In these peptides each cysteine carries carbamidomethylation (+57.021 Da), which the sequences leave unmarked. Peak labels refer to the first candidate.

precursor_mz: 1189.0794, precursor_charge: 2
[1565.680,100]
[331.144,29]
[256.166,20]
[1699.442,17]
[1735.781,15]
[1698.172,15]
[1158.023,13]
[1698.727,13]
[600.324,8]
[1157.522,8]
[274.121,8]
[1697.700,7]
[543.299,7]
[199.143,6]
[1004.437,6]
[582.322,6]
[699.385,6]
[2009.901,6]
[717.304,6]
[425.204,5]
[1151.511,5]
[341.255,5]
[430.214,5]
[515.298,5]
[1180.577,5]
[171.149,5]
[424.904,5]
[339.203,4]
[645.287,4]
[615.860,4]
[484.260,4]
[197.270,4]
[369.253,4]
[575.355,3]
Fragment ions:
mz,ion
171.149,a2
199.143,b2
256.166,b3
274.121,int IC
331.144,int GIC
341.255,a4
369.253,b4
425.204,y3
430.214,int VGIC
699.385,b7
717.304,y5
1004.437,y7
1151.511,y8
1180.577,precursor-NH3 2+
1565.680,y12
1735.781,y14
Best hit: VVGICLGIPSETFTWEYYDK, 99%
Mods: only the fixed ones; Monoisotopic mass: 2376.1348 Da; Precursor error: +4.0 ppm; Share of listed intensity explained: 63%; Bond coverage: 10 of 19; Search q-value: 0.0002; From protein: Bleomycin hydrolase (Dmel\CG1440, X2JEJ0); Location: 316-335; Taxon: Drosophila melanogaster; Precursor neutral mass: 2376.144 Da

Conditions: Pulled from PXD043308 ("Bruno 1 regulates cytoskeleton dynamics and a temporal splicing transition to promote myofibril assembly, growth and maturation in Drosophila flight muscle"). The sample originates from Drosophila melanogaster. Recorded for this sample: material: flight muscle. Enzyme: trypsin. The instrument was Q Exactive HF, and the fragmentation method was HCD.